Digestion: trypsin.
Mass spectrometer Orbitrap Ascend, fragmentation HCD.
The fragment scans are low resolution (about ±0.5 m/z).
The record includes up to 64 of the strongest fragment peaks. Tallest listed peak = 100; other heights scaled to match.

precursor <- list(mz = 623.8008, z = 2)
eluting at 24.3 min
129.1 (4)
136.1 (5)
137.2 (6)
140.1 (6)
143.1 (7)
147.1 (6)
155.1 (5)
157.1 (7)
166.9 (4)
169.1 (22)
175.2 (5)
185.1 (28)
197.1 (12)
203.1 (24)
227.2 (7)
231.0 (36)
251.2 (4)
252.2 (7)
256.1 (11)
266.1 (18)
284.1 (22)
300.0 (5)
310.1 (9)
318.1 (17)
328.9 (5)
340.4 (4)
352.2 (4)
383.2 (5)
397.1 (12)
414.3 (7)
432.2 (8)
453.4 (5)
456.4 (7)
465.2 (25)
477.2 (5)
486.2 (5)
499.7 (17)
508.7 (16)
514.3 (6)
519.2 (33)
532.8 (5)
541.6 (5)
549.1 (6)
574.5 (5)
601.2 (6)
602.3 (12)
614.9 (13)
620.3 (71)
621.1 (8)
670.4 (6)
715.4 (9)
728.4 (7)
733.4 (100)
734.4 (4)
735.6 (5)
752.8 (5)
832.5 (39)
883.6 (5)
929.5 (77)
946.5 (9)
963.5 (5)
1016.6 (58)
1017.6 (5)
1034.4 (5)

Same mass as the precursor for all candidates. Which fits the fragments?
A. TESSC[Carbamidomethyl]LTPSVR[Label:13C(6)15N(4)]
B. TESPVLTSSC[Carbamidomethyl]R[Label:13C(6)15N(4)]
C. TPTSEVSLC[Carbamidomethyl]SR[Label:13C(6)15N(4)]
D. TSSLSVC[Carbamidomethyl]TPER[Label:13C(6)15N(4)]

TESPVLTSSC[Carbamidomethyl]R[Label:13C(6)15N(4)], candidate B. Matched b and y ions by option: 9 for A, 15 for B, 4 for C and 3 for D.

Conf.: confident
Interpreted peaks:
185.1	y1
203.1	a2
231.0	b2
318.1	b3
397.1	b4-H2O
414.3	y3-H2O
432.2	y3
465.2	y8 2+
508.7	y9 2+
514.3	b5
519.2	y4
602.3	y5-H2O
614.9	precursor-H2O 2+
620.3	y5
621.1	y5 isotope
715.4	y6-H2O
728.4	b7
733.4	y6
734.4	y6 isotope
832.5	y7
929.5	y8
1016.6	y9
1017.6	y9 isotope